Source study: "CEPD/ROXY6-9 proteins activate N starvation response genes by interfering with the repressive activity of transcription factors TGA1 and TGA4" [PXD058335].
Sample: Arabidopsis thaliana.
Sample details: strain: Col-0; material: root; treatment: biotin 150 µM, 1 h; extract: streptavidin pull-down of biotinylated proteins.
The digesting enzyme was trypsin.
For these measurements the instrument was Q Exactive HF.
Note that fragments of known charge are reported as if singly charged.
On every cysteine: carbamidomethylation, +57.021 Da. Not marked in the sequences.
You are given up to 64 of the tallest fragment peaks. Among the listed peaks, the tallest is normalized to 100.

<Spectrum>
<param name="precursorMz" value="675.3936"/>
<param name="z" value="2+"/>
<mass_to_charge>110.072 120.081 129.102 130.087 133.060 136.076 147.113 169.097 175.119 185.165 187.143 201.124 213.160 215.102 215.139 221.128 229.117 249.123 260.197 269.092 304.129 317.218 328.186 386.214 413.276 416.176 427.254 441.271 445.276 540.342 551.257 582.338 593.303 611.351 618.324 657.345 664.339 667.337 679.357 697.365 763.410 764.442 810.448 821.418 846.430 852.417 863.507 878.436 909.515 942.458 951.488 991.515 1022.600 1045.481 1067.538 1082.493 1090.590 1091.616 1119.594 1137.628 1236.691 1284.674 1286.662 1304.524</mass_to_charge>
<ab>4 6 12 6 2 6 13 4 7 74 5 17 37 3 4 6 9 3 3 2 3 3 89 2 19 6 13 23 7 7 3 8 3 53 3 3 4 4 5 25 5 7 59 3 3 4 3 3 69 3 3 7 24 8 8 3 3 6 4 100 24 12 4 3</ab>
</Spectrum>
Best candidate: IVDIVLS(fo)HQGIK
Confidence in the match: fairly confident, 90%
Also possible: none found
Modified residues: formylation on S7; Precursor error: +0.9 ppm; Matched intensity: 75%; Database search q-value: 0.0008; Observed mass: 1348.773 Da; Order not fixed by the main ion series: none
Annotated peaks:
ion	m/z
H immonium	110.07
y1-H2O	129.10
y1-NH3	130.09
y1	147.11
a2	185.17
DI-CO internal	201.12
b2	213.16
VD internal	215.10
DI internal	229.12
y2	260.20
y3	317.22
b3	328.19
a4	413.28
VDIV internal	427.25
b4	441.27
y4	445.28
b5	540.34
y5	582.34
y6-H2O	679.36
y6	697.37
y7	810.45
y8	909.52
y9	1022.60
b10	1090.59
y10	1137.63
y11	1236.69